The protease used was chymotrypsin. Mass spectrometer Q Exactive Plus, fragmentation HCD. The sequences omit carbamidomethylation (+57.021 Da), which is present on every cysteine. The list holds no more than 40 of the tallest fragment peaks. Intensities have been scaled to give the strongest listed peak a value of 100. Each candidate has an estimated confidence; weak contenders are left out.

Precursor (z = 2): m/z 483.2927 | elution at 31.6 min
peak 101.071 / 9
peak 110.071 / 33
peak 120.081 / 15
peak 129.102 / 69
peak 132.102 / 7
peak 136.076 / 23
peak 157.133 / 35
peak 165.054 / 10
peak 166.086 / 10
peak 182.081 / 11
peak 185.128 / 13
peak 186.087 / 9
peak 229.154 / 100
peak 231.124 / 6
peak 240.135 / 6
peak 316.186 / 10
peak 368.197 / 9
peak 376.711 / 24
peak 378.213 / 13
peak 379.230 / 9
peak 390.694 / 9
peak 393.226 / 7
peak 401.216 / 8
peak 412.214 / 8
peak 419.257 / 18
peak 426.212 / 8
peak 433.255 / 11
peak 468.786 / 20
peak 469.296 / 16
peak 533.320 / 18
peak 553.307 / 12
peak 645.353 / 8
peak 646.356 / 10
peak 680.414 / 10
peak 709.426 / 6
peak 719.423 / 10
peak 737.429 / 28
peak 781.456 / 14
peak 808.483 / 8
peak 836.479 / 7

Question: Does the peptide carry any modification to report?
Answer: No reportable modification.

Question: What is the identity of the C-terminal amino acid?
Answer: Leucine or isoleucine, written L/I.

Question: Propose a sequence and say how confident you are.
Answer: ALTKHVSPL, very high, 99%

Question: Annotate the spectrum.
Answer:
| m/z | ion |
|---|---|
| 132.102 | y(1) |
| 229.154 | y(2) |
| 316.186 | y(3) |
| 680.414 | y(6) |
| 781.456 | y(7) |
| 185.128 | b(2) |
| 737.429 | b(7) |
| 533.320 | b(5)-18 |
| 719.423 | b(7)-18 |
| 157.133 | a(2) |
| 110.071 | Imm-H |

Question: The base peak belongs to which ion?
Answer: The ion observed at m/z 229.154 is y(2). It represents the last 2 residues (PL), charge 1+.

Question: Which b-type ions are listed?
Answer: b2 and b7.

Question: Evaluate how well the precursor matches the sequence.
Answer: +0.3 ppm, based on a calculated m/z of 483.2926.

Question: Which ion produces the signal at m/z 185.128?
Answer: mz=185.128; ion=b(2); description=the first 2 residues (AL), charge 1+